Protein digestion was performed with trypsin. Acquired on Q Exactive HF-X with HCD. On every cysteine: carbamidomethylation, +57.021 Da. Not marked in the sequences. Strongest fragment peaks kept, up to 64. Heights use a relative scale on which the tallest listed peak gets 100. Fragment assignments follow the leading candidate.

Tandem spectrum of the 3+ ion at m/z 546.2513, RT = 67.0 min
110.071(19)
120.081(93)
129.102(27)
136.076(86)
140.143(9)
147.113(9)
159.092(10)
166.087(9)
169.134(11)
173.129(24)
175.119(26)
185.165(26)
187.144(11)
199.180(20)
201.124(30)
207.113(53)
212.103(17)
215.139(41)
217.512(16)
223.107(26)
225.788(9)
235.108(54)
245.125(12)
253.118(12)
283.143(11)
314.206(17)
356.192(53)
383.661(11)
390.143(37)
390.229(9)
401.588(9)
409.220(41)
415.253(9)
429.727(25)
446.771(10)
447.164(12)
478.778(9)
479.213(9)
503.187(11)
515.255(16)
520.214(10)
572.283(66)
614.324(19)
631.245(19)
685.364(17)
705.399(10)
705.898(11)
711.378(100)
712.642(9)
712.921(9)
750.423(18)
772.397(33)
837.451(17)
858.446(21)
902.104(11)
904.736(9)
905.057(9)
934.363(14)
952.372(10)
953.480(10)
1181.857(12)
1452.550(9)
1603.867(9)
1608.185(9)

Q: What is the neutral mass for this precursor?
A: 1635.732 Da, which is the difference m/z − 1.00728 multiplied by 3.

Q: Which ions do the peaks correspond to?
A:
y1 +R: 175.119
y3 +FS: 409.220
y4 +Y: 572.283
y5 +L: 685.364
y6 +S: 772.397
b4: 503.187
b5 +Q: 631.245
b8 +YAS: 952.372
y2-NH3: 245.125
b8-H2O: 934.363
a2: 223.107
Imm-H: 110.071
Imm-F: 120.081
Imm-Y: 136.076

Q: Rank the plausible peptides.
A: SYDHQYASLYFSR (prob. 99%)
Looks chimeric with: SFFPVENPR [z=2] - b2 235.108, y4 515.255, y5 614.324, y6 711.378, y7 858.446